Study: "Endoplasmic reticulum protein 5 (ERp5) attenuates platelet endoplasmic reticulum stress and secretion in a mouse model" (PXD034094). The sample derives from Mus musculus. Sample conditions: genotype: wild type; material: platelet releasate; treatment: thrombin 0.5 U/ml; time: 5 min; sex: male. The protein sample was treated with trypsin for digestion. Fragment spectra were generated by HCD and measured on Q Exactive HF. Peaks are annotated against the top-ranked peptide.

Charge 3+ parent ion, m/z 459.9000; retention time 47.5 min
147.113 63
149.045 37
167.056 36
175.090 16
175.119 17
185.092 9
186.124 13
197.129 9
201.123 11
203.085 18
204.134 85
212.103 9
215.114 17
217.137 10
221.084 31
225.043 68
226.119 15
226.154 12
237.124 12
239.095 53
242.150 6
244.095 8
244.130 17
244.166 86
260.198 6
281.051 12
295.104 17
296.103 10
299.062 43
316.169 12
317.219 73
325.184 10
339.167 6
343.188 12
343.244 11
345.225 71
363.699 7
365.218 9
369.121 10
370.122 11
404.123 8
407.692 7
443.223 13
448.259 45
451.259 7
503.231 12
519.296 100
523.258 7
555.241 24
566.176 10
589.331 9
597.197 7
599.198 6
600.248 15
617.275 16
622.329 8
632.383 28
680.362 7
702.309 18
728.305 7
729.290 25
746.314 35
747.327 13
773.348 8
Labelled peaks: y5 (519.296) | y2 (204.134) | y3 (317.219) | y1 (147.113) | y4 (448.259) | b6 (746.314) | y6 (632.383) | b6-NH3 (729.290) | b2 (244.130) | b5 (617.275) | b2-H2O (226.119) | b5-NH3 (600.248) | y2-H2O (186.124) | int. LAM (316.169) | b4 (503.231) | b3-H2O (325.184) | int. C[Carbamidomethyl]NE (404.123) | b6-H2O (728.305)
Proposed peptide: DKVC[Carbamidomethyl]NELAMLGK 0.99
Mods: carbamidomethylation on C4 | Chemical formula: C57H100N16O19S2 | Calculated monoisotopic mass: 1376.6792 Da | Backbone bonds with an ion: 9 of 11 | Species: Mus musculus